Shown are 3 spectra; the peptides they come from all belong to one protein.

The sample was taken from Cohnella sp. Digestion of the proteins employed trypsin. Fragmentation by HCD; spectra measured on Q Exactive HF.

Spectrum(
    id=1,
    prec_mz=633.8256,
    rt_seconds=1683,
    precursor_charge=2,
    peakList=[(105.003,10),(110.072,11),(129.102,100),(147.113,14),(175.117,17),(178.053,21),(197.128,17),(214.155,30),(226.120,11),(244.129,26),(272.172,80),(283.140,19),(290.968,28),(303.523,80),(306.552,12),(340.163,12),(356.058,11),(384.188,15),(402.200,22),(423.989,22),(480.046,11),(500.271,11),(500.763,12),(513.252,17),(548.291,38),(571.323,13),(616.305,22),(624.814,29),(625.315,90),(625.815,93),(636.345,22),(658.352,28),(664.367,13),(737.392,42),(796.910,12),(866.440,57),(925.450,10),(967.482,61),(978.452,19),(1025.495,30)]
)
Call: QITEHSGIEPR - confident, 98%
Fragment assignments:
- y1+ +R, 175.117
- y2+ +P, 272.172
- y5+ +GIE, 571.323
- y6+ +S, 658.352
- y9+ +TEH, 1025.495
- y9++, 513.252
- b8+, 866.440
- y3-NH3+, 384.188
- b6-NH3++, 340.163
- b9-NH3+, 978.452
- a2+, 214.155
- prec-H2O++, 624.814
- prec-NH3++, 625.315
- imm H, 110.072
- prec-NH3++ isotope, 625.815

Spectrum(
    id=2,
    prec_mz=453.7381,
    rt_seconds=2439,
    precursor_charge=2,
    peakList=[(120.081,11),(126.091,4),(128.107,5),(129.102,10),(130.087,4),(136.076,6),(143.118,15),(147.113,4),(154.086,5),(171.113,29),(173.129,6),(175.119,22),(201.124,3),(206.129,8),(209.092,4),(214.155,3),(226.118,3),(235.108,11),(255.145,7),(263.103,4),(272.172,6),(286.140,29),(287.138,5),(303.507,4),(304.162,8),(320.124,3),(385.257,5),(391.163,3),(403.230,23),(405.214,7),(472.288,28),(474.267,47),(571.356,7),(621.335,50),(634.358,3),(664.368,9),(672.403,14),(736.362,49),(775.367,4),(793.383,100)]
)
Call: LGDFAVER - confident, 99%
Fragment assignments:
- y1+ +R, 175.119
- y2+ +E, 304.162
- y3+ +V, 403.230
- y4+ +A, 474.267
- y5+ +F, 621.335
- y6+ +D, 736.362
- y7+ +G, 793.383
- b2+ +LG, 171.113
- b3+ +D, 286.140
- y2-NH3+, 287.138
- y7-H2O+, 775.367
- a2+, 143.118
- DF-CO internal, 235.108
- DF internal, 263.103
- GDF internal, 320.124
- GDFA internal, 391.163
- imm F, 120.081

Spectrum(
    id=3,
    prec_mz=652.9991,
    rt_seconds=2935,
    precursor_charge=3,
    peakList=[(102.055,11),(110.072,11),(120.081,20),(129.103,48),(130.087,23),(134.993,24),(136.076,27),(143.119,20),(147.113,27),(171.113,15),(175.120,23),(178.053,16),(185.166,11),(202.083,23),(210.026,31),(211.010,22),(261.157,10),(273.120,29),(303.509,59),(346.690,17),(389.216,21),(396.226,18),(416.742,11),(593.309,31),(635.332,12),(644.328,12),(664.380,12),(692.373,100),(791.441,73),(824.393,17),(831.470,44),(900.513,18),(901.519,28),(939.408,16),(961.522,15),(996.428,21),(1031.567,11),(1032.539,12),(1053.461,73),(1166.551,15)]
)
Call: HGIDGLVVIGGDGSYQGANK - confident, 99%
Fragment assignments:
- y1+ +K, 147.113
- y2+ +N, 261.157
- y4+ +GA, 389.216
- y8+, 824.393
- y9+ +D, 939.408
- y10+ +G, 996.428
- y11+ +G, 1053.461
- y12+ +I, 1166.551
- b6+, 593.309
- b7+ +V, 692.373
- b7++, 346.690
- b8+ +V, 791.441
- b8++, 396.226
- y1-H2O+, 129.103
- y1-NH3+, 130.087
- a7+, 664.380
- GI-CO internal, 143.119
- GI internal, 171.113
- imm H, 110.072
- imm Y, 136.076

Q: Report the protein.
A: ATP-dependent 6-phosphofructokinase (pfkA, A0ABT6TF56, Cohnella hashimotonis).

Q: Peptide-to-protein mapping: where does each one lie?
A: HGIDGLVVIGGDGSYQGANK (95-114), QITEHSGIEPR (236-246), LGDFAVER (270-277).

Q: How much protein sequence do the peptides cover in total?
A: The peptides cover 39 of the 322 residues, i.e. 12%.